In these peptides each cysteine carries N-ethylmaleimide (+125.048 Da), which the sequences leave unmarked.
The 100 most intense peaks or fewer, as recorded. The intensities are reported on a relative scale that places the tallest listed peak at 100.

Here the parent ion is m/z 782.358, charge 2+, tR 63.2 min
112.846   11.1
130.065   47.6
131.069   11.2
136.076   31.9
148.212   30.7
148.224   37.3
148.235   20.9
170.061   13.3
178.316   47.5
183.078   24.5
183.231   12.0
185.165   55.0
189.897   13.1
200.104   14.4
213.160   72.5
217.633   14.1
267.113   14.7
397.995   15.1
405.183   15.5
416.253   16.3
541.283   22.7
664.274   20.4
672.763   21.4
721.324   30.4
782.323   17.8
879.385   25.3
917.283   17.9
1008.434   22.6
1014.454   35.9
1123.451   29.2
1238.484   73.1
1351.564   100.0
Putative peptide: IVLDDESAGGCGFR, probability 0.90
Modifications: only the fixed ones | Elemental formula: C66H102N18O24S | Backbone bonds with an ion: 6 of 13
Peak assignments: 721.324 [y6], 879.385 [y8], 1008.434 [y9], 1123.451 [y10], 1238.484 [y11], 1351.564 [y12], 213.160 [b2], 185.165 [a2]

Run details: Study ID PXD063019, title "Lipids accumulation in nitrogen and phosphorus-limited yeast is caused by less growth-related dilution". Species listed for the study: Yarrowia lipolytica and Rhodotorula toruloides. Sample details: strain: IFO0880; material: cells; method: label-free data-dependent acquisition, Orbitrap Fusion Lumos. Proteolysis: trypsin. Frag. method: HCD.